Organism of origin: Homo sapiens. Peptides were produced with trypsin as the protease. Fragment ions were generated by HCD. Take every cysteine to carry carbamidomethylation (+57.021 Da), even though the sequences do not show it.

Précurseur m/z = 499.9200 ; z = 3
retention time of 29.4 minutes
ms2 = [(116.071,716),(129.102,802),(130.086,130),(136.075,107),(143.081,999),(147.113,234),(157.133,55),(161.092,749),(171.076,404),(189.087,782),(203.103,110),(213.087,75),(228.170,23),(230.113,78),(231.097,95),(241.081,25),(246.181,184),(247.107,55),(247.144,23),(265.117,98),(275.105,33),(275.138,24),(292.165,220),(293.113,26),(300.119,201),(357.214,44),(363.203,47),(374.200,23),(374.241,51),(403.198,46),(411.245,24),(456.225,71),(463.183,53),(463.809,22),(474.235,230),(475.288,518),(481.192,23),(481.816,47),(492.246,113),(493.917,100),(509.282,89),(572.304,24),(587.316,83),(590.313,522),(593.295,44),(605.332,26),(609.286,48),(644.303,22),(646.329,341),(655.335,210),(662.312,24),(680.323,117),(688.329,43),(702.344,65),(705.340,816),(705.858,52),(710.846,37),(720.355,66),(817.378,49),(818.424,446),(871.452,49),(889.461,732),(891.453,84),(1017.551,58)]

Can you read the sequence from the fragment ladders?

The 3+ precursor ion, m/z 499.9200, has neutral mass 1496.738 Da.

Beginning at water plus a proton (19.018), read the y ions from the C-terminus:
y1 147.113: +128.095 = K
y2 246.181: +99.068 = V
y3 374.241: +128.060 = Q
y4 475.288: +101.047 = T
y5 590.313: +115.025 = D
y6 705.340: +115.027 = D
y7 818.424: +113.084 = L/I
y8 889.461: +71.037 = A
y9 1017.551: +128.090 = K
From the last y ion up to MH+: 480.19 = an open gap

b ladder (N-terminus first), start = proton (1.007):
b2 189.087: +188.080 = a mass that would fit G + M, or S + T
b4 481.192: +292.105 = a mass that would fit E + Y
b5 609.286: +128.094 = K
b6 680.323: +71.037 = A

These steps get as far as {188.080}{292.105}KALDDTQVK, leaving the gaps open. Any L could be I.

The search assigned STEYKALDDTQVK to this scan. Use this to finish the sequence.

188.080 Da is ST, whose residues add up to 188.080.
292.105 Da is EY, whose residues add up to 292.106.
Calculated mass 1496.736 Da; observed 1496.738 Da.

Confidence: confident
What each peak is:
147.113: y1
246.181: y2
374.241: y3
475.288: y4
590.313: y5
705.340: y6
818.424: y7
889.461: y8
1017.551: y9
509.282: y9²⁺
655.335: y11²⁺
705.858: y12²⁺
189.087: b2
481.192: b4
609.286: b5
680.323: b6
129.102: y1-H2O
130.086: y1-NH3
228.170: y2-H2O
357.214: y3-NH3
572.304: y5-H2O
871.452: y8-H2O
646.329: y11-H2O²⁺
171.076: b2-H2O
300.119: b3-H2O
463.183: b4-H2O
662.312: b6-H2O
161.092: a2
493.917: precursor-H2O³⁺
203.103: TE-CO internal
213.087: TE-H2O internal
230.113: TQ internal
231.097: TE internal
265.117: EY-CO internal
292.165: YK internal
293.113: EY internal
363.203: YKA internal
492.246: EYKA internal
136.075: Imm-Y